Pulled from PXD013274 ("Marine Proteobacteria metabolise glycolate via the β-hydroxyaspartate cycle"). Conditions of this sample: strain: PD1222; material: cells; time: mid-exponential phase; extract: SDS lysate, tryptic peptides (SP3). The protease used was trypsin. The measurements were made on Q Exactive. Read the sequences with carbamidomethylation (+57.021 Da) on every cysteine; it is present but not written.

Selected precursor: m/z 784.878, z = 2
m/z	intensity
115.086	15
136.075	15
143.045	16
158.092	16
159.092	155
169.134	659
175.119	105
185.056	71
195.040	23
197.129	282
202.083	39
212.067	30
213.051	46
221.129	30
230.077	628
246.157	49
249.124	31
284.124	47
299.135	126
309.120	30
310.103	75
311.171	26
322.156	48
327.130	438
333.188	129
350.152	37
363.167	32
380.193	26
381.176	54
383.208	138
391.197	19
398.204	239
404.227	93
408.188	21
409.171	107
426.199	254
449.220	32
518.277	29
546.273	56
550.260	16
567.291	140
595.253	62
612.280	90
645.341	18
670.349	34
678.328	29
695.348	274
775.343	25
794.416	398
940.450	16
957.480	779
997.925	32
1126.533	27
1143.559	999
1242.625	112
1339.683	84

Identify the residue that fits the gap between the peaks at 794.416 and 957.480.
The gap equals 163.064 and corresponds to tyrosine (Y), which has a residue mass of 163.063.

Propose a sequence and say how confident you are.
DNPVWYVQYASAR
Confidence: 0.99

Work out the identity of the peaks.
ion	m/z
imm. Y	136.075
y1-NH3	158.092
imm. W	159.092
internal-PV-CO	169.134
y1	175.119
internal-PV	197.129
a2	202.083
b2-H2O	212.067
b2-NH3	213.051
b2	230.077
y2	246.157
a3	299.135
b3-H2O	309.120
b3-NH3	310.103
internal-NPV	311.171
internal-WY-CO	322.156
b3	327.130
y3	333.188
internal-WY	350.152
internal-QYA	363.167
internal-PVW	383.208
internal-YVQ	391.197
a4	398.204
y4	404.227
b4-H2O	408.188
b4-NH3	409.171
b4	426.199
internal-VWY	449.220
internal-PVWY	546.273
y5-NH3	550.260
y5	567.291
b5-NH3	595.253
b5	612.280
internal-PVWYV	645.341
y11²⁺	670.349
y6-NH3	678.328
y6	695.348
b6	775.343
y7	794.416
y8-NH3	940.450
y8	957.480
y9-NH3	1126.533
y9	1143.559
y10	1242.625
y11	1339.683